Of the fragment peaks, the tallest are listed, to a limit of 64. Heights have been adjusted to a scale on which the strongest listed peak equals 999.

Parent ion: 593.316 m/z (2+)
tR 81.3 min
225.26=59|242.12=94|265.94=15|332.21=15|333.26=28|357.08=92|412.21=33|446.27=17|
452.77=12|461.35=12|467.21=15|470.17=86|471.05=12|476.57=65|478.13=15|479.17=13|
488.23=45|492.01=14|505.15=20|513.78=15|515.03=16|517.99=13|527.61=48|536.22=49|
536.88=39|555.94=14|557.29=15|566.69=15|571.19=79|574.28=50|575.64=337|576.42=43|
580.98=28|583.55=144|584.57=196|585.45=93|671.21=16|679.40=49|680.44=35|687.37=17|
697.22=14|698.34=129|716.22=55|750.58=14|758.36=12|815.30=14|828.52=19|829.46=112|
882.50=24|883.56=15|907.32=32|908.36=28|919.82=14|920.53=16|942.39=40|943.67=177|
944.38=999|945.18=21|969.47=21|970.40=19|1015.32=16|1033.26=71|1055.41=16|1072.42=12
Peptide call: LQDMLDGFIK(+6) (99%)
Chemical formula: C47[13C]6H86N12O16S
Monoisotopic mass: 1184.6207 Da
Intensity explained: 50%
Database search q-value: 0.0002
Observed mass: 1184.617 Da
What each peak is: b2+ 242.12, b3+ 357.08, y4+ or b4-H2O+ 470.17, b4+ 488.23, y9++ 536.88, prec-H2O++ 584.57, y6+ 698.34, b6+ 716.22, y7+ 829.46, y8+ 944.38, y8+ isotope 945.18, b9+ 1033.26

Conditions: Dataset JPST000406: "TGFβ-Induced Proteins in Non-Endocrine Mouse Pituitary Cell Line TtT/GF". The material is from Mus musculus. Conditions of this sample: strain: TtT/GF; material: cultured cells; silac mix: vehicle (light) and TGFβ (heavy); fraction: fraction 3. Protein digestion was performed with trypsin. The instrument was LTQ Orbitrap. Expect fragment mass errors of up to 0.5 m/z.